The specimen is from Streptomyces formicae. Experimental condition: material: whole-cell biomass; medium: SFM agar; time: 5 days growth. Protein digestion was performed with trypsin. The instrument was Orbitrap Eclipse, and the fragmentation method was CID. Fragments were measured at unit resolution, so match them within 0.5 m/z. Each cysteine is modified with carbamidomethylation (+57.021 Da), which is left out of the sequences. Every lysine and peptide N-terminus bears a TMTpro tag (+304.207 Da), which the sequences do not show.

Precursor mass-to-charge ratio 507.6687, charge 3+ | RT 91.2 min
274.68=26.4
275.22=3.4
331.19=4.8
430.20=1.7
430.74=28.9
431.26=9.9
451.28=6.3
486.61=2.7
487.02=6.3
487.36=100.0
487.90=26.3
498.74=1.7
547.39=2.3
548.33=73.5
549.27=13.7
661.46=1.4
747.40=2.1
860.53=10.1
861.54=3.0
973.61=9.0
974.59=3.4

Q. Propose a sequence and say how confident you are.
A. ELSLLLPK - 98%

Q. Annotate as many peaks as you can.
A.
ion	m/z
y_2(2+)	274.68
y_3(2+)	331.19
b_5(2+)	430.74
y_1	451.28
b_6(2+)	487.36
y_6(2+)	487.90
b_2	547.39
y_2	548.33
y_2 M+1	549.27
y_3	661.46
b_4	747.40
b_5	860.53
b_5 M+1	861.54
b_6	973.61

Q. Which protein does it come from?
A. Acetyltransferase, GNAT family (KY5_2285, A0A291Q735), residues 35 to 42.

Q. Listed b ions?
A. b2, b4, b5 and b6.